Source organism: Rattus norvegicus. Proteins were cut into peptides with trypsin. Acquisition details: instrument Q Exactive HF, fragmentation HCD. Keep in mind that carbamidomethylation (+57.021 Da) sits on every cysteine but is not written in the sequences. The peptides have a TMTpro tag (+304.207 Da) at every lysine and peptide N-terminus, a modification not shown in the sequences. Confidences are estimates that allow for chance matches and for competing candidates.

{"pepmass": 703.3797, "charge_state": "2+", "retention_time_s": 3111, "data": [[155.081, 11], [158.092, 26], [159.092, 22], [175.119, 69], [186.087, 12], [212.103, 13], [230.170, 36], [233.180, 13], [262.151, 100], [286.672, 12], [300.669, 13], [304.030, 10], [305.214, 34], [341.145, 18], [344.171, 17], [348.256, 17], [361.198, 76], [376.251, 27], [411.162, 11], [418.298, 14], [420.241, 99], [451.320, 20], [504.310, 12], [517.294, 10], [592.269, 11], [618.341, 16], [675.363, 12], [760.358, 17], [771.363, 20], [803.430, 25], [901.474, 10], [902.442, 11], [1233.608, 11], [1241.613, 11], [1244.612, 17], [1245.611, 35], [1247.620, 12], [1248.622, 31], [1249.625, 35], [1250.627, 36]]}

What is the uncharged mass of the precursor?
A neutral mass of 1404.745 Da follows from (m/z − 1.00728) × 2.

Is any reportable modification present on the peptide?
No, none to report.

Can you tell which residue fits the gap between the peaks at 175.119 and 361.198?
The difference is 186.079, which corresponds to tryptophan (W), residue mass 186.079.

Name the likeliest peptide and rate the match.
AQGGQGLEWR - 99%

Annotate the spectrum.
361.20 (y2), 175.12 (y1), 305.21 (whole tag), 376.25 (b1), 158.09 (y1-NH3), 803.43 (b6), 159.09 (imm W), 348.26 (a1), 344.17 (y2-NH3), 504.31 (b2), 902.44 (y8)

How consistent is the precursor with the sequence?
Compared with the calculated m/z (703.3790), the error amounts to +1.0 ppm.

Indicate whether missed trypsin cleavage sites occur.
Missed sites: 0.

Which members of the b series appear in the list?
b1, b2 and b6.